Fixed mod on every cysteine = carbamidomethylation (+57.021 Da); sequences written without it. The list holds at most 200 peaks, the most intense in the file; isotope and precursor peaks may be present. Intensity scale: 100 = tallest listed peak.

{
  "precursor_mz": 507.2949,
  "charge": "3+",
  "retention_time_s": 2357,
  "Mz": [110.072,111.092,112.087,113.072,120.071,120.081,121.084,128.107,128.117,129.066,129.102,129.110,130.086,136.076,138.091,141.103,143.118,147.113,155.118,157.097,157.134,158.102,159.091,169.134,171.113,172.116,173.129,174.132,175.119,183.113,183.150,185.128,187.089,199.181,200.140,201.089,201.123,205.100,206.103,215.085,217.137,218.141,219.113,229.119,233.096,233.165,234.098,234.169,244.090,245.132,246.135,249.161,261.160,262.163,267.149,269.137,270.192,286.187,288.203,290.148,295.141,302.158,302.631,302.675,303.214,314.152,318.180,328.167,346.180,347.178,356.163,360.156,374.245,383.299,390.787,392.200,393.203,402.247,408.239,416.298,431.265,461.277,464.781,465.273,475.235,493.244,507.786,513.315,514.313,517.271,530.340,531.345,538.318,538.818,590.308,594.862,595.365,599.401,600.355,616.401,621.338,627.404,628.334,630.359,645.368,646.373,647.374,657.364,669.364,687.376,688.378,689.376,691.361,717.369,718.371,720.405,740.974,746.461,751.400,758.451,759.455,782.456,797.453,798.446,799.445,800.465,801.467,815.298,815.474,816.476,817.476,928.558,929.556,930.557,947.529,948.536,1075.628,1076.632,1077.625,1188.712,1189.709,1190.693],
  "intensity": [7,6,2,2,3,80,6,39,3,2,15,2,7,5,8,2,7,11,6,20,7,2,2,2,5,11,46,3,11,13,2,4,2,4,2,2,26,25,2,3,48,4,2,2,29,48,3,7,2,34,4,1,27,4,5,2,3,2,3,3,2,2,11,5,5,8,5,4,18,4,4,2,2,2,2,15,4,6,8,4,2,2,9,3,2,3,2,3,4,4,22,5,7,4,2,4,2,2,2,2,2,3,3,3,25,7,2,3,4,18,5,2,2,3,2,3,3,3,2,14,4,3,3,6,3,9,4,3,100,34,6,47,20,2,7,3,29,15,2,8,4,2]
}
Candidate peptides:
1. VTMLFLGLDNIRK: 99%
Mods: none
Share of listed intensity explained: 73%
Source protein: Aspartate--tRNA ligase, cytoplasmic (EmuJ_000777100, A0A068YAA8)
Organism: Echinococcus multilocularis
Observed mass: 1518.863 Da
Peak assignments:
ion	m/z
y1 +K	147.11
y2 +R	303.21
y3 +I	416.30
y4 +N	530.34
y5 +D	645.37
y6 +L	758.45
y7 +G	815.47
y7(2+)	408.24
y8 +L	928.56
y8(2+)	464.78
y9 +F	1075.63
y9(2+)	538.32
y10 +L	1188.71
y10(2+)	594.86
b2 +VT	201.12
y1-H2O	129.10
y1-NH3	130.09
y2-NH3	286.19
y3-NH3(2+)	200.14
y4-NH3	513.32
y7-NH3	798.45
b2-H2O	183.11
b3-H2O	314.15
a2	173.13
internal LG-CO	143.12
internal LG	171.11
internal TM-CO	205.10
internal TM-H2O	215.09
internal ML-CO	217.14
internal LD	229.12
internal TM	233.10
internal LF-CO	233.17
internal ML	245.13
internal LF	261.16
internal IR	270.19
internal FLG	318.18
internal TML-H2O	328.17
internal TML	346.18
internal LFL	374.25
internal MLF	392.20
internal LFLG	431.27
immonium R-NH3	112.09
immonium F	120.08
immonium F isotope	121.08
a2 isotope	174.13
internal TM-CO isotope	206.10
internal ML-CO isotope	218.14
internal TM isotope	234.10
internal LF-CO isotope	234.17
internal ML isotope	246.14
internal LF isotope	262.16
internal MLF isotope	393.20
y4 isotope	531.35
y9(2+) isotope	538.82
y10(2+) isotope	595.37
y5 isotope	646.37
y5 2nd isotope	647.37
y6 isotope	759.46
y7-NH3 isotope	799.45
y7 isotope	816.48
y7 2nd isotope	817.48
y8 isotope	929.56
y8 2nd isotope	930.56
y9 isotope	1076.63
y10 isotope	1189.71

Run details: The specimen is from Echinococcus multilocularis. Recorded for this sample: material: metacestode vesicle tissue; method: nanoLC C18, Q Exactive, data-dependent label-free. Proteins were proteolysed with trypsin. Frag. method: HCD.